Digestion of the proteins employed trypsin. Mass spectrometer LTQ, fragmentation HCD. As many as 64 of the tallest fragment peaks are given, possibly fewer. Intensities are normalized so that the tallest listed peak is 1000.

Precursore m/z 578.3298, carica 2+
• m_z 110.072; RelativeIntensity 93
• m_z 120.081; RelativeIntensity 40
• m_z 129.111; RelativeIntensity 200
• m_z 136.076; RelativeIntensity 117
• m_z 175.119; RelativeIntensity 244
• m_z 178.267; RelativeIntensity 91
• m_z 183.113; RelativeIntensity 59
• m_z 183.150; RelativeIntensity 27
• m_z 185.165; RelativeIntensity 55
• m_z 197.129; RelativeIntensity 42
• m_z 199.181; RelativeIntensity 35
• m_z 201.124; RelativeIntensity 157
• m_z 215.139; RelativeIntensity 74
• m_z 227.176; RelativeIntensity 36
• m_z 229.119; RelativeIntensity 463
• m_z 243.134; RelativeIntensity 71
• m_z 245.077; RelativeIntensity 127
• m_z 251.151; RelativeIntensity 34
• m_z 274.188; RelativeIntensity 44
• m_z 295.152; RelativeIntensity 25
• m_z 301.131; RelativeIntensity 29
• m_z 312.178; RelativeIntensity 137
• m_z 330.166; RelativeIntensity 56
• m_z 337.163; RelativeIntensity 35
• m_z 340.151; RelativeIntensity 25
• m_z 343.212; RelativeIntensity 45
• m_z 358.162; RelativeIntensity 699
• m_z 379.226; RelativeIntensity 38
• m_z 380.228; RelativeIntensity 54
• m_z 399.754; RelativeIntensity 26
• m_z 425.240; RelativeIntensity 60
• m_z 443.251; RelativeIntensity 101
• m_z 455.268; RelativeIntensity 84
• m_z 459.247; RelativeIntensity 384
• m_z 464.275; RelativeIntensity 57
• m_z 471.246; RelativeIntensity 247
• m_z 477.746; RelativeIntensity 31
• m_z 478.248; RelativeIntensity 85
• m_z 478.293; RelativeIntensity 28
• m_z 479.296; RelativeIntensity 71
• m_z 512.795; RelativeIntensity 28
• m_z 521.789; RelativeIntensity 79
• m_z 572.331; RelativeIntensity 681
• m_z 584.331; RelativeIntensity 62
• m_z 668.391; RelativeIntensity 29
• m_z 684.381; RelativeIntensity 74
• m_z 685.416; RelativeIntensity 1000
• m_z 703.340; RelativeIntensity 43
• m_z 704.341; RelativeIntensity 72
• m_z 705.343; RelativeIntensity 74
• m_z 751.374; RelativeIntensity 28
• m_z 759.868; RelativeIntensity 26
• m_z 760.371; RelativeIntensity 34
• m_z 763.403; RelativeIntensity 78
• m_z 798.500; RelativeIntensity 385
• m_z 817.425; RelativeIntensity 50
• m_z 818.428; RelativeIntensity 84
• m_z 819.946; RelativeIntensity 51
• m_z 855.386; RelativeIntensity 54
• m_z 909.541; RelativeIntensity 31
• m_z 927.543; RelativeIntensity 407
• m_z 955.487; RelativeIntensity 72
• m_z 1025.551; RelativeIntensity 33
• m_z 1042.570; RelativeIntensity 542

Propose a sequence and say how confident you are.
IDEIILFHR - 99%

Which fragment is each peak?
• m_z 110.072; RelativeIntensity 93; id Imm-H
• m_z 120.081; RelativeIntensity 40; id Imm-F
• m_z 129.111; RelativeIntensity 200; id ?
• m_z 136.076; RelativeIntensity 117; id ?
• m_z 175.119; RelativeIntensity 244; id y1+
• m_z 178.267; RelativeIntensity 91; id ?
• m_z 183.113; RelativeIntensity 59; id ?
• m_z 183.150; RelativeIntensity 27; id ?
• m_z 185.165; RelativeIntensity 55; id ?
• m_z 197.129; RelativeIntensity 42; id ?
• m_z 199.181; RelativeIntensity 35; id internal II-CO
• m_z 201.124; RelativeIntensity 157; id a2+
• m_z 215.139; RelativeIntensity 74; id internal EI-CO
• m_z 227.176; RelativeIntensity 36; id internal II
• m_z 229.119; RelativeIntensity 463; id b2+
• m_z 243.134; RelativeIntensity 71; id internal EI
• m_z 245.077; RelativeIntensity 127; id internal DE
• m_z 251.151; RelativeIntensity 34; id ?
• m_z 274.188; RelativeIntensity 44; id ?
• m_z 295.152; RelativeIntensity 25; id y2-NH3+
• m_z 301.131; RelativeIntensity 29; id ?
• m_z 312.178; RelativeIntensity 137; id y2+
• m_z 330.166; RelativeIntensity 56; id a3+
• m_z 337.163; RelativeIntensity 35; id ?
• m_z 340.151; RelativeIntensity 25; id b3-H2O+
• m_z 343.212; RelativeIntensity 45; id y5++
• m_z 358.162; RelativeIntensity 699; id b3+
• m_z 379.226; RelativeIntensity 38; id ?
• m_z 380.228; RelativeIntensity 54; id ?
• m_z 399.754; RelativeIntensity 26; id y6++
• m_z 425.240; RelativeIntensity 60; id ?
• m_z 443.251; RelativeIntensity 101; id a4+
• m_z 455.268; RelativeIntensity 84; id y7-H2O++
• m_z 459.247; RelativeIntensity 384; id y3+
• m_z 464.275; RelativeIntensity 57; id y7++
• m_z 471.246; RelativeIntensity 247; id b4+
• m_z 477.746; RelativeIntensity 31; id ?
• m_z 478.248; RelativeIntensity 85; id ?
• m_z 478.293; RelativeIntensity 28; id ?
• m_z 479.296; RelativeIntensity 71; id ?
• m_z 512.795; RelativeIntensity 28; id ?
• m_z 521.789; RelativeIntensity 79; id y8++
• m_z 572.331; RelativeIntensity 681; id y4+
• m_z 584.331; RelativeIntensity 62; id b5+
• m_z 668.391; RelativeIntensity 29; id y5-NH3+
• m_z 684.381; RelativeIntensity 74; id ?
• m_z 685.416; RelativeIntensity 1000; id y5+
• m_z 703.340; RelativeIntensity 43; id ?
• m_z 704.341; RelativeIntensity 72; id ?
• m_z 705.343; RelativeIntensity 74; id ?
• m_z 751.374; RelativeIntensity 28; id ?
• m_z 759.868; RelativeIntensity 26; id ?
• m_z 760.371; RelativeIntensity 34; id ?
• m_z 763.403; RelativeIntensity 78; id ?
• m_z 798.500; RelativeIntensity 385; id y6+
• m_z 817.425; RelativeIntensity 50; id ?
• m_z 818.428; RelativeIntensity 84; id ?
• m_z 819.946; RelativeIntensity 51; id ?
• m_z 855.386; RelativeIntensity 54; id ?
• m_z 909.541; RelativeIntensity 31; id y7-H2O+
• m_z 927.543; RelativeIntensity 407; id y7+
• m_z 955.487; RelativeIntensity 72; id ?
• m_z 1025.551; RelativeIntensity 33; id y8-NH3+
• m_z 1042.570; RelativeIntensity 542; id y8+